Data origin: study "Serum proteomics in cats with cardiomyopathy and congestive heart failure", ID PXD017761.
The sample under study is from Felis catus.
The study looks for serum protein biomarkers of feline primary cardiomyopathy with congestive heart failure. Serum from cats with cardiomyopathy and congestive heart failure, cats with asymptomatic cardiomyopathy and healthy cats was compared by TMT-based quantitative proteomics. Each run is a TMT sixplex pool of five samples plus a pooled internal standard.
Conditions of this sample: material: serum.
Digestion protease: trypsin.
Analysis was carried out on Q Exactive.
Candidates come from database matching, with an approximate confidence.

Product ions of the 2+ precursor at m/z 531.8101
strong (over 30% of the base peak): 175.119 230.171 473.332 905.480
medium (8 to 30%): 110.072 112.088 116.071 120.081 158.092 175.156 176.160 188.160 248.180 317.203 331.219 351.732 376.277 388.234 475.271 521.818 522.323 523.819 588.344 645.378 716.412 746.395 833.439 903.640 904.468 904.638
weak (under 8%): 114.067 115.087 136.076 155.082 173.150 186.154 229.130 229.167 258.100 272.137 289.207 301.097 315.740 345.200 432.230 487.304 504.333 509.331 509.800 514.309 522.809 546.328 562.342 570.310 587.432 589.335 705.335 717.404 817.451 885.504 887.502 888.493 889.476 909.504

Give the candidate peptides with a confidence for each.
[TMT6plex]-SASLGATAR
Probability: 99%

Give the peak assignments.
[(175.12, "y1 +R"), (317.20, "b1 +[TMT6plex]-S"), (388.23, "b2 +A"), (475.27, "b3 +S"), (588.34, "b4 +L"), (645.38, "b5 +G"), (716.41, "b6 +A"), (817.45, "b7 +T"), (888.49, "b8 +A"), (158.09, "y1-NH3"), (229.13, "y2-NH3"), (289.21, "a1"), (522.81, "p-H2O++"), (112.09, "imm. R-NH3"), (230.17, "tag ion")]

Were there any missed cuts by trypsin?
No.

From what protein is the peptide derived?
Ig lambda variable (A0A291NHC3), residues 30 to 38 (other genes whose proteins hold it: 2).